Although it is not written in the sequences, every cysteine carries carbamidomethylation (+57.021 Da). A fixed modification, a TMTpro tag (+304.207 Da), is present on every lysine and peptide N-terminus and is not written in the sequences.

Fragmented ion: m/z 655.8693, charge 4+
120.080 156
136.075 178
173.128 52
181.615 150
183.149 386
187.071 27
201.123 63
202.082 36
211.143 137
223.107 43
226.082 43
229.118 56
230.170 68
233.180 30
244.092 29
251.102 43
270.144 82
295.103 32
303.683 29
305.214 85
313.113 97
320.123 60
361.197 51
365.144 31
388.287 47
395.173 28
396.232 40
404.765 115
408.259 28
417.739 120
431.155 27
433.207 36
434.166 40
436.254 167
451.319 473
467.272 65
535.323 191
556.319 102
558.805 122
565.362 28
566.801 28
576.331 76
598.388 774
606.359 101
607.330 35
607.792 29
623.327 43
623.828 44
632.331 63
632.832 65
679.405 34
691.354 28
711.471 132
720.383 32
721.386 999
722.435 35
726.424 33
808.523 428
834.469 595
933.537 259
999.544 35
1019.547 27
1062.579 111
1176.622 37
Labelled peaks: {"451.319": "y1 +K", "598.388": "y2 +F", "711.471": "y3 +I", "808.523": "y4 +P", "404.765": "y4^2", "679.405": "y9^2", "436.254": "b1 +M", "535.323": "b2 +V", "606.359": "b3 +A", "721.386": "b4 +D", "834.469": "b5 +L", "933.537": "b6 +V", "1062.579": "b7 +E", "1176.622": "b8 +N", "999.544": "y15-17^2", "408.259": "a1", "173.128": "internal SI-28", "183.149": "internal PI-28", "187.071": "internal AD", "201.123": "internal SI", "202.082": "internal NS", "211.143": "internal PI", "223.107": "internal SY-28", "226.082": "internal EN-18", "229.118": "internal DL", "244.092": "internal EN", "251.102": "internal SY", "365.144": "internal NSY", "120.080": "F immonium", "136.075": "Y immonium", "305.214": "intact tag"}
Ranked matches:
#1 MVADLVENSYSISVPIFK, 0.99
Modifications: only the fixed ones; Chemical formula: C108[13C]14H196N22[15N]4O34S; Mass error: +0.1 ppm; Bond coverage: 13 of 17; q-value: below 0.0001; Protein's organism: Homo sapiens

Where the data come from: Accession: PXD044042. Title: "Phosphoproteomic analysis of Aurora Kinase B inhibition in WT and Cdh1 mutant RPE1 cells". The sample was prepared from Homo sapiens. Sample conditions: strain: RPE1; material: cells; tmt mix: wild type and Cdh1 mutant, barasertib and untreated. The digestion used trypsin. Spectra from Orbitrap Eclipse, fragmentation method HCD.